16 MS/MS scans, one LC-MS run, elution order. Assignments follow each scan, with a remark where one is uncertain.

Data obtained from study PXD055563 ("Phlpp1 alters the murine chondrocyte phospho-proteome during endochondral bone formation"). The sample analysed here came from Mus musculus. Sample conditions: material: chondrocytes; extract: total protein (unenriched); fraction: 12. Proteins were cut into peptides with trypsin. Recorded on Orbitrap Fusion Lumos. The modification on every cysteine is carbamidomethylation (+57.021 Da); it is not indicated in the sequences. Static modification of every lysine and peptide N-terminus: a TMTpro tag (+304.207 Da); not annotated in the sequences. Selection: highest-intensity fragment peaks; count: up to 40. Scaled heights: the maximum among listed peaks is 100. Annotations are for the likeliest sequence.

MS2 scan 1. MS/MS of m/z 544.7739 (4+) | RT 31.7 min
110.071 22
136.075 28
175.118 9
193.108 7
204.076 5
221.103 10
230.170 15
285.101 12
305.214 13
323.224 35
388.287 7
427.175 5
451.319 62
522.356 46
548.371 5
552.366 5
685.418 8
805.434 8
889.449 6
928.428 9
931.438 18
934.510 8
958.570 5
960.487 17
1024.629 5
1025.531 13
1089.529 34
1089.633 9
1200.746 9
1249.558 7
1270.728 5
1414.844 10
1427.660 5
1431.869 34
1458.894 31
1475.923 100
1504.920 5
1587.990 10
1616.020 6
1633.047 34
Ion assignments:
451.319	y1 +K
522.356	y2 +A
685.418	y3 +Y
889.449	b6
960.487	b7 +A
1089.529	b8 +E
1249.558	b9 +C
1025.531	b8-64
1427.660	b11-64
110.071	Imm-H
136.075	Imm-Y
305.214	intact tag
Likeliest peptide: HM(ox)AAASAECQNYAK
Match probability: 99%
Molecular formula: C79[13C]14H148N22[15N]4O29S2 | Explained intensity: 38% | Organism: Mus musculus

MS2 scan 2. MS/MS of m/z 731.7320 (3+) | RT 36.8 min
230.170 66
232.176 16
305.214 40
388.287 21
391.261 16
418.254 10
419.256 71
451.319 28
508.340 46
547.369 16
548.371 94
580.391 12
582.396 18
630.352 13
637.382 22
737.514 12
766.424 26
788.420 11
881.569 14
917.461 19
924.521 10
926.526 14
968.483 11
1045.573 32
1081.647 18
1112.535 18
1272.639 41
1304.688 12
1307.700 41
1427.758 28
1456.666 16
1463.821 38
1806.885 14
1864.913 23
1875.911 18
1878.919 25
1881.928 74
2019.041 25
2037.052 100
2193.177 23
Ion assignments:
451.319	y1 +K
508.340	y2 +G
637.382	y3 +E
766.424	y4 +E
968.483	y6 +SD
1112.535	y8 +GS
1456.666	y12
737.514	b1 +K
881.569	b3 +GS
1081.647	b5 +AE
1427.758	b9
2193.177	p
305.214	intact tag
Likeliest peptide: KGSAEGSSDEEGK
Match probability: 99%
Molecular formula: C73[13C]21H156N18[15N]6O34 | Explained intensity: 26% | Organism: Mus musculus

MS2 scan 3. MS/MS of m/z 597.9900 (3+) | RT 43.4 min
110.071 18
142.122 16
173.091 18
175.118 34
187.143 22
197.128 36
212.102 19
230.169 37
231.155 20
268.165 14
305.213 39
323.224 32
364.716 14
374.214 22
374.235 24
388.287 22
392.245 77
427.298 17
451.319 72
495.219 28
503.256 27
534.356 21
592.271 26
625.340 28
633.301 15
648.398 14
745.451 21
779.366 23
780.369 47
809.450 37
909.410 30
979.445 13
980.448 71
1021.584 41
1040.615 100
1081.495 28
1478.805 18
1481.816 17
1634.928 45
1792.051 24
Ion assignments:
451.319	y1 +K
809.450	y4 +PNM(ox)
392.245	b1 +S
534.356	y2-64
648.398	y3-64
745.451	y4-64
305.213	intact tag
Likeliest peptide: SPPPNADPNM(ox)K
Match probability: 90%
Molecular formula: C65[13C]14H128N16[15N]4O24S | Explained intensity: 23% | Organism: Mus musculus

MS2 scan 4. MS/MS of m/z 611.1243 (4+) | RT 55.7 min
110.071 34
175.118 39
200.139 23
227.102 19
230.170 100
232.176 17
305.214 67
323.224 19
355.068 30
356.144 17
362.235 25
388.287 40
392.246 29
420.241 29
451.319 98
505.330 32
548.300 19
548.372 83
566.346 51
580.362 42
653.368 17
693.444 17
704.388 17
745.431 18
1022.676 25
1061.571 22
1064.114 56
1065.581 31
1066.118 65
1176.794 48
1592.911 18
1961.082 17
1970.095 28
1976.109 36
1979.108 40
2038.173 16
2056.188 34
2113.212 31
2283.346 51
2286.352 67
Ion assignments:
451.319	y1 +K
580.362	y2 +E
693.444	y3 +I
362.235	b1 +G
305.214	intact tag
Likeliest peptide: GKYKEETIEK
Match probability: 90%
Molecular formula: C86[13C]28H189N17[15N]8O31 | Explained intensity: 17%

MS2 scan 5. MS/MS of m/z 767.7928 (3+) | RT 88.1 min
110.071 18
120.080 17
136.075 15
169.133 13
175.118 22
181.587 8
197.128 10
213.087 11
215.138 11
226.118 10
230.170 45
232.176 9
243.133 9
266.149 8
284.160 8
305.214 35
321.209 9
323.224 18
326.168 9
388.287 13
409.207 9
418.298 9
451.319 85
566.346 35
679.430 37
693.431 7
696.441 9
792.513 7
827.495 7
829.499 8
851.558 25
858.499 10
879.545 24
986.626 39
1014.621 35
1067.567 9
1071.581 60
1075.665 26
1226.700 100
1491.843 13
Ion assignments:
451.319	y1 +K
566.346	y2 +D
679.430	y3 +I
792.513	y4 +I
879.545	y5 +S
1075.665	y7 +PV
851.558	b2 +KN
1014.621	b3 +Y
1226.700	b5 +PD
1491.843	b8-18
986.626	a3
169.133	internal PV-28
197.128	internal PV
213.087	internal PD
266.149	internal PVS-18
284.160	internal PVS
409.207	internal PDPV
136.075	Imm-Y
305.214	intact tag
Likeliest peptide: KNYPDPVSIIDK
Match probability: 99%
Molecular formula: C87[13C]21H176N18[15N]6O29 | Explained intensity: 63% | Organism: Mus musculus

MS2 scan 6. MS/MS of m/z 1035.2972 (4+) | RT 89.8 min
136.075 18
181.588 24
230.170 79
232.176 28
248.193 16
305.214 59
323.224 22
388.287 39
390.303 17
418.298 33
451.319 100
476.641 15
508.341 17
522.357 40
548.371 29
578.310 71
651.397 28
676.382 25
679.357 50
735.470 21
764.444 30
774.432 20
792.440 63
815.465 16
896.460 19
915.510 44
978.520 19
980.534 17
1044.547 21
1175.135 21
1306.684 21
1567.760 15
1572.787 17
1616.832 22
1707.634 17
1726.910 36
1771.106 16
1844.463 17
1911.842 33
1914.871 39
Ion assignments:
451.319	y1 +K
522.357	y2 +A
651.397	y3 +E
915.510	y5 +TY
1044.547	y6 +E
1616.832	y11
418.298	b1 +L
676.382	b3 +EE
1726.910	b10-64
390.303	a1
136.075	Imm-Y
305.214	intact tag
Likeliest peptide: LEEM(ox)GFKDTDPDSKPFSLQETYEAK
Match probability: 90%
Molecular formula: C160[13C]28H293N33[15N]8O59S | Explained intensity: 36%

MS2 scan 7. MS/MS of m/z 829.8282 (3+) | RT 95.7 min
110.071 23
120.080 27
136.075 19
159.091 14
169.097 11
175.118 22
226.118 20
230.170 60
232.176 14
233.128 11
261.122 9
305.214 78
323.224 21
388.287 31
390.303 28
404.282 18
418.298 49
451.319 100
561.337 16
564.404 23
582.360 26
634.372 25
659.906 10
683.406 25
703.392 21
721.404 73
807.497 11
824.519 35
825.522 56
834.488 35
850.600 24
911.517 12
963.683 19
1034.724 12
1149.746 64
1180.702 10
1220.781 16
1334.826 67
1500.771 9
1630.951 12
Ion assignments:
451.319	y1 +K
582.360	y2 +M
683.406	y3 +T
911.517	y5 +EV
850.600	b2 +KL
963.683	b3 +L
1034.724	b4 +A
1149.746	b5 +D
1220.781	b6 +A
1334.826	b7 +N
305.214	intact tag
Likeliest peptide: KLLADANLEEVTMK
Match probability: 95%
Molecular formula: C92[13C]21H194N20[15N]6O32S | Explained intensity: 38% | Organism: Mus musculus

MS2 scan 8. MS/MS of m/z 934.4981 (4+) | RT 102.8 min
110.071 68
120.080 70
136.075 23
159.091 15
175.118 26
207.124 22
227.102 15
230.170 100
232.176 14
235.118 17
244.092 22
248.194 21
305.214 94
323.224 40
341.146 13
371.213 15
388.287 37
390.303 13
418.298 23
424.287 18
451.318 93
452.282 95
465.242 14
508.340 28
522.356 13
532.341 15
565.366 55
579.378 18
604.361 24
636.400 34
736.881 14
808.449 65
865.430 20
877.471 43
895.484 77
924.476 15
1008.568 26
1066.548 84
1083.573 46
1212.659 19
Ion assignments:
451.318	y1 +K
508.340	y2 +G
636.400	y3 +Q
452.282	b1 +F
565.366	b2 +I
808.449	b4 +QD
895.484	b5 +S
1008.568	b6 +I
1212.659	b8 +FG
877.471	b5-18
424.287	a1
207.124	internal PH-28
235.118	internal PH
244.092	internal QD
110.071	Imm-H
120.080	Imm-F
305.214	intact tag
Likeliest peptide: FIQDSIFGLCPHM(ox)TEDNKDLIQGK
Match probability: 90%
Molecular formula: C147[13C]21H267N35[15N]6O49S2 | Explained intensity: 58% | Organism: Mus musculus

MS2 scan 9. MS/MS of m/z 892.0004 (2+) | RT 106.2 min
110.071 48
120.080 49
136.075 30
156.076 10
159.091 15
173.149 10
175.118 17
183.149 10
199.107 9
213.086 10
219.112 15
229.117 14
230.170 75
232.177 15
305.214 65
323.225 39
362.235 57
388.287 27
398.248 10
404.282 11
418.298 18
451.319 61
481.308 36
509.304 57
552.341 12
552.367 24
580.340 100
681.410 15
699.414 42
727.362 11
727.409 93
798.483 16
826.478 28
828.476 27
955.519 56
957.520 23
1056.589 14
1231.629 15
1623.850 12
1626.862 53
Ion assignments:
451.319	y1 +K
552.367	y2 +T
681.410	y3 +E
828.476	y4 +F
957.520	y5 +E
1056.589	y6 +V
362.235	b1 +G
509.304	b2 +F
580.340	b3 +A
727.409	b4 +F
826.478	b5 +V
955.519	b6 +E
1231.629	b8 +FE
481.308	a2
552.341	a3
699.414	a4
798.483	a5
219.112	internal FA
229.117	internal VE
120.080	Imm-F
305.214	intact tag
Likeliest peptide: GFAFVEFETK
Match probability: 99%
Molecular formula: C73[13C]14H129N13[15N]4O22 | Explained intensity: 66%

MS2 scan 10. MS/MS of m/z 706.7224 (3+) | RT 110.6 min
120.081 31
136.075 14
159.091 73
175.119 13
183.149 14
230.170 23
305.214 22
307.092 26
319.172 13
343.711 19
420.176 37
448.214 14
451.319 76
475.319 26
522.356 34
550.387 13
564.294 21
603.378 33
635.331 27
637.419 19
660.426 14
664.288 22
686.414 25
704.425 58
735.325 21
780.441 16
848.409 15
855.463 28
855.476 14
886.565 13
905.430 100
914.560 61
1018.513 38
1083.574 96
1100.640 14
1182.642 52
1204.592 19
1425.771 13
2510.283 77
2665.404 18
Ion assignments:
175.119	y1 +R
319.172	y3 +GS
448.214	y4 +E
664.288	y6 +SE
735.325	y7 +A
848.409	y8 +L
905.430	y9 +G
1018.513	y10 +I
1204.592	y11 +W
475.319	b2 +GL
603.378	b3 +Q
704.425	b4 +T
914.560	b6 +PL
1100.640	b7 +W
686.414	b4-18
886.565	a6
159.091	Imm-W
305.214	intact tag
Likeliest peptide: GLQTPLWIGLASEEGSR
Match probability: 99%
Molecular formula: C88[13C]7H153N23[15N]2O29 | Explained intensity: 46% | Organism: Mus musculus

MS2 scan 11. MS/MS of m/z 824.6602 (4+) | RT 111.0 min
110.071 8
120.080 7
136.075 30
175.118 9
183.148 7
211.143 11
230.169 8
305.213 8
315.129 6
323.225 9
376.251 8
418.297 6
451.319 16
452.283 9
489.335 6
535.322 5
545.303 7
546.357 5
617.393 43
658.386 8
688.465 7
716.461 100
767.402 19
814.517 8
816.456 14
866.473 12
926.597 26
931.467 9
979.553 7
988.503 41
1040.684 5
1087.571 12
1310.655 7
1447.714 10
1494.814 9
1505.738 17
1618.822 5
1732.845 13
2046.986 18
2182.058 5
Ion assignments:
175.118	y1 +R
545.303	y4 +QLE
658.386	y5 +L
816.456	y7 +SA
988.503	y9 +GD
1087.571	y10 +V
452.283	b1 +F
767.402	b3 +WE
866.473	b4 +V
979.553	b5 +I
1310.655	b8 +SDE
1447.714	b9 +H
1732.845	b12 +GID
315.129	internal DQA
110.071	Imm-H
120.080	Imm-F
136.075	Imm-Y
305.213	intact tag
Likeliest peptide: FWEVISDEHGIDQAGGYVGDSALQLER
Match probability: 99%
Molecular formula: C140[13C]7H220N36[15N]2O48 | Explained intensity: 40% | Organism: Mus musculus

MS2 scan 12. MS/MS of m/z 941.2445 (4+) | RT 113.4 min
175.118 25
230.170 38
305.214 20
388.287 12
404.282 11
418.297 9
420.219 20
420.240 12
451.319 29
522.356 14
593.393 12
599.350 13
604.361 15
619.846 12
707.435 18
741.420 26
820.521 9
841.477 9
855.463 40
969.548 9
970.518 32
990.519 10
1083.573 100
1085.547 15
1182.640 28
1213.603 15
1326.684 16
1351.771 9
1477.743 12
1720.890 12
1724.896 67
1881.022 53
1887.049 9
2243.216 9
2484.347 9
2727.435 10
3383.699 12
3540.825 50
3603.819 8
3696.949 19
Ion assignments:
175.118	y1 +R
420.240	b1 +D
619.846	b5^2
1351.771	b6 +L
599.350	y5-64
841.477	y7-64
970.518	y8-64
1085.547	y9-64
1213.603	y10-64
1326.684	y11-64
1887.049	y13-64
1720.890	b21-18^2
305.214	intact tag
Likeliest peptide: DKEQELSEEDKQLQDELEM(ox)LVER
Match probability: 60%
Could also be: something unlisted, 40%
Probably mixed in: LGEHNIDVLEGNEQFINAAK [z=3] - y1 451.319, y2 522.356, y3 593.393, b3 604.361, y4 707.435, b4 741.420, y5 820.521, b5 855.463, b7 1083.573, b8 1182.640

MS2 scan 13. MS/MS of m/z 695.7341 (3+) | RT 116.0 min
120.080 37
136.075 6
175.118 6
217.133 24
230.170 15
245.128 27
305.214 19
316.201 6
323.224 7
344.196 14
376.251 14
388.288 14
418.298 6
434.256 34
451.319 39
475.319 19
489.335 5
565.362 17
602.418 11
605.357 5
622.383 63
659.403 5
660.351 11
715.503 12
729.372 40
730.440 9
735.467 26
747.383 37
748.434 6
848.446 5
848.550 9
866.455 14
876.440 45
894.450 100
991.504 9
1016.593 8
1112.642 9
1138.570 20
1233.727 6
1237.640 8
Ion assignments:
451.319	y1 +K
565.362	y2 +N
622.383	y3 +G
735.467	y4 +L
848.550	y5 +I
434.256	b1 +E
660.351	b3 +PE
747.383	b4 +S
894.450	b5 +F
991.504	b6 +P
1138.570	b7 +F
1237.640	b8 +V
605.357	y3-17
729.372	b4-18
876.440	b5-18
866.455	a5
217.133	internal FP-28
245.128	internal FP
344.196	internal PFV
120.080	Imm-F
305.214	intact tag
Likeliest peptide: EPESFPFVILGNK
Match probability: 99%
Molecular formula: C86[13C]14H155N17[15N]4O26 | Explained intensity: 78%

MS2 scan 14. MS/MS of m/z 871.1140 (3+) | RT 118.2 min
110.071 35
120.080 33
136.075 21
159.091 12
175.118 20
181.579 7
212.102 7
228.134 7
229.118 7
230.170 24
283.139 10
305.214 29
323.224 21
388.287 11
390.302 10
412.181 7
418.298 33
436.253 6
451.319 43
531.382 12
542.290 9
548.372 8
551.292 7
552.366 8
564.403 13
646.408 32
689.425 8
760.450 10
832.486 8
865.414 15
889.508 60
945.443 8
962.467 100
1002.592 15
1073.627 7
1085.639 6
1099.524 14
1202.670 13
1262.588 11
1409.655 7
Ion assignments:
175.118	y1 +R
551.292	y4 +YNV
865.414	y7 +GQE
962.467	y8 +P
1099.524	y9 +H
1262.588	y10 +Y
1409.655	y11 +F
418.298	b1 +L
531.382	b2 +I
646.408	b3 +D
832.486	b4 +W
889.508	b5 +G
1002.592	b6 +L
1073.627	b7 +A
1202.670	b8 +E
945.443	y8-17
390.302	a1
229.118	internal ID
283.139	internal PGQ
412.181	internal PGQE
110.071	Imm-H
120.080	Imm-F
136.075	Imm-Y
159.091	Imm-W
305.214	intact tag
Likeliest peptide: LIDWGLAEFYHPGQEYNVR
Match probability: 99%
Molecular formula: C116[13C]7H176N28[15N]2O33 | Explained intensity: 74% | Organism: Mus musculus

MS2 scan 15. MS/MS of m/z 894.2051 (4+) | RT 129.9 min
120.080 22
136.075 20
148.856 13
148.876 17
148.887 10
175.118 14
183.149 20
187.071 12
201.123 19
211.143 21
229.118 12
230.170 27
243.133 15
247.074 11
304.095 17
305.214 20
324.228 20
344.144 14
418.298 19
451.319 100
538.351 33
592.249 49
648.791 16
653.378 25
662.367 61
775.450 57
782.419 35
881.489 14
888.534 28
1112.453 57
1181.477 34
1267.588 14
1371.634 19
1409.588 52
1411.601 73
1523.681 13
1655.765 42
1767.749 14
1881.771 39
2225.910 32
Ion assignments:
175.118	y1 +R
418.298	b1 +I
662.367	b3 +ED
775.450	b4 +L
888.534	b5 +L
1267.588	y10-64
1655.765	y13-64
120.080	Imm-F
136.075	Imm-Y
305.214	intact tag
Likeliest peptide: IEDLLSGEGEAPILLPYQFQM(ox)EEIESFR
Match probability: 60%
Could also be: something unlisted, 40%

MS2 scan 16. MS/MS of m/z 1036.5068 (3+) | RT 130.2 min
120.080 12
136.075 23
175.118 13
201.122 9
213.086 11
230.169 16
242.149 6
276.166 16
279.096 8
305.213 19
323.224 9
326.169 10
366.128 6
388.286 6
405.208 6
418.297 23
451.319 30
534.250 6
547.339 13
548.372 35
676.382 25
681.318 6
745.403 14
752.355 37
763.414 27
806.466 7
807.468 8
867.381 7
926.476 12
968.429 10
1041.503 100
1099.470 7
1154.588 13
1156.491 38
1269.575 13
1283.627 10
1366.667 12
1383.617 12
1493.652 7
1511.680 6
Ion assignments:
175.118	y1 +R
276.166	y2 +T
405.208	y3 +E
534.250	y4 +E
681.318	y5 +F
752.355	y6 +A
867.381	y7 +D
968.429	y8 +T
1099.470	y9 +M
1156.491	y10 +G
1269.575	y11 +L
1383.617	y12 +N
1511.680	y13 +Q
418.297	b1 +L
547.339	b2 +E
676.382	b3 +E
763.414	b4 +S
926.476	b5 +Y
1041.503	b6 +D
1154.588	b7 +L
1283.627	b8 +E
1493.652	y13-18
745.403	b4-18
1366.667	b9-18
201.122	internal TV
242.149	internal LQ
279.096	internal YD
366.128	internal SYD
120.080	Imm-F
136.075	Imm-Y
305.213	intact tag
Likeliest peptide: LEESYDLETVLQNLGMTDAFEETR
Match probability: 99%
Molecular formula: C128[13C]7H212N30[15N]2O49S | Explained intensity: 80% | Organism: Mus musculus